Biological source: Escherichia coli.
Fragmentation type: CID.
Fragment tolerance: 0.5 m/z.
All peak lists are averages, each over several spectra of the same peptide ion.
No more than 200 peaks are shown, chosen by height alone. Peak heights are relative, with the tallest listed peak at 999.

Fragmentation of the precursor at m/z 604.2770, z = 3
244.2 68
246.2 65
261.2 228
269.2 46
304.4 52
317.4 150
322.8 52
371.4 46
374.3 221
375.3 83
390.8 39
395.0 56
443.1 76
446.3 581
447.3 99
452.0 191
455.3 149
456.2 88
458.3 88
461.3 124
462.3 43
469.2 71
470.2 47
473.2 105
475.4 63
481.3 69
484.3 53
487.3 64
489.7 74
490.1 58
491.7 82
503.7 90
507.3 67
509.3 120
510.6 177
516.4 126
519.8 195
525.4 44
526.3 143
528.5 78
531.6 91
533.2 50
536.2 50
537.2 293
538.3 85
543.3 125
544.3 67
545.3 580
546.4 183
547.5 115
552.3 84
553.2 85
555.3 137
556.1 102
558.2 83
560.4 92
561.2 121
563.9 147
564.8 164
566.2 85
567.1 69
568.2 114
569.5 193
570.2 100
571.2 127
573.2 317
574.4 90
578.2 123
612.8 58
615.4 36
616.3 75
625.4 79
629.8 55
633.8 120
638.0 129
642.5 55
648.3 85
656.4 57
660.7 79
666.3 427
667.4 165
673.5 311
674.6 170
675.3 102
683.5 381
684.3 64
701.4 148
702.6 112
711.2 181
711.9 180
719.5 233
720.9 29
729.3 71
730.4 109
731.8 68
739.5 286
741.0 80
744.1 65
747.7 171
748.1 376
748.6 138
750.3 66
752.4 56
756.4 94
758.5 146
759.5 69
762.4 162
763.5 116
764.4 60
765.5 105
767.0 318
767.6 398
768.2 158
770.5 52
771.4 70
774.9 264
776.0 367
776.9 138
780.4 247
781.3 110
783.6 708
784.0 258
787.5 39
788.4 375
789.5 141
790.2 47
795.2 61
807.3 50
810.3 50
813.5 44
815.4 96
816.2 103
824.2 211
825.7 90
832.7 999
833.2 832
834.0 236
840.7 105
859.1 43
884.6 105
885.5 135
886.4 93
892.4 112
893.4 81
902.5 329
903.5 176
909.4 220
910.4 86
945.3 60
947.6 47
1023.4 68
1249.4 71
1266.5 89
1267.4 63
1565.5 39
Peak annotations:
- 246.2: y2
- 317.4: y3
- 446.3: y4
- 545.3: y5
- 673.5: y6
- 788.4: y7
- 395.0: y7++
- 902.5: y8
- 452.0: y8++
- 516.4: y9++
- 573.2: y10++
- 638.0: y11++
- 719.5: y12++
- 776.0: y13++
- 840.7: y14++
- 261.2: b2
- 374.3: b3
- 537.2: b4
- 666.3: b5
- 780.4: b6
- 909.4: b7
- 455.3: b7++
- 1023.4: b8
- 1266.5: b10
- 633.8: b10++
- 683.5: b11++
- 748.1: b12++
- 783.6: b13++
- 832.7: b14++
- 656.4: y6-NH3
- 767.0: y13-H2O++
- 648.3: b5-H2O
- 762.4: b6-H2O
- 447.3: y4 isotope
- 538.3: b4 isotope
- 546.4: y5 isotope
- 667.4: b5 isotope
- 674.6: y6 isotope
- 781.3: b6 isotope
- 789.5: y7 isotope
- 903.5: y8 isotope
- 910.4: b7 isotope
- 1267.4: b10 isotope
Call: MEIYENENDQVEAVK
Match confidence: near certain
PTMs: none; Formula: C76H119N19O30S; Calculated mass: 1809.8091 Da; Share of listed intensity explained: 47%; Order taken from the database: none